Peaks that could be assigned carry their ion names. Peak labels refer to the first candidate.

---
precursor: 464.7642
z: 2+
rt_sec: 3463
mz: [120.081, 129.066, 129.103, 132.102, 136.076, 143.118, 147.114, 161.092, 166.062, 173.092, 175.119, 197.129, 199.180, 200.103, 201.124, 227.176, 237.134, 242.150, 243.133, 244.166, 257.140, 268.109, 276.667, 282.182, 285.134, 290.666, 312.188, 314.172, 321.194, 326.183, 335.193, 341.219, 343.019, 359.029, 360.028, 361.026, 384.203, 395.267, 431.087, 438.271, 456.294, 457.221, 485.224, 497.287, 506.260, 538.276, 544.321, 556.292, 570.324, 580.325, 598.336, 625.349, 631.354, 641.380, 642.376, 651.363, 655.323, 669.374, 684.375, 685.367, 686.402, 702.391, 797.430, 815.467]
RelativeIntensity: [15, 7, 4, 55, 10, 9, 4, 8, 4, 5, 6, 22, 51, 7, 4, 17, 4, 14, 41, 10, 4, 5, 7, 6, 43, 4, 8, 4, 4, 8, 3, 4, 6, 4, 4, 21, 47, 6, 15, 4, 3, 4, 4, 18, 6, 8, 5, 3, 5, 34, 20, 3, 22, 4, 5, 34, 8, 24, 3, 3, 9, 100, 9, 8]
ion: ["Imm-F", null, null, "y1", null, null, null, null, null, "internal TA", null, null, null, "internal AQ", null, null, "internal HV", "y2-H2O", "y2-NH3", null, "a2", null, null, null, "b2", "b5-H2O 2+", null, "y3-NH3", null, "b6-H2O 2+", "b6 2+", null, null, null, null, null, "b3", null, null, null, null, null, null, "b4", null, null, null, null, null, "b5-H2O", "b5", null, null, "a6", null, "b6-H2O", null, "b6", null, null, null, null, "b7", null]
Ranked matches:
- FHVLTAQL: 99%
Chemical formula: C44H69N11O11
Calculated monoisotopic mass: 927.5178 Da
Intensity explained: 47%
Protein: DNA, SC020 (AO090020000640, Q2U3S3)
Residues: 471-478
Taxon: Aspergillus oryzae
Neutral mass: 927.514 Da

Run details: Species listed for the study: Lathyrus oleraceus and Aspergillus oryzae RIB40. Conditions of this sample: material: aqueous extract of colonized pea; time: 7 days; medium: whole yellow pea (solid-state fermentation). enzyme=trypsin. What were the spectra measured on? Orbitrap Exploris 480.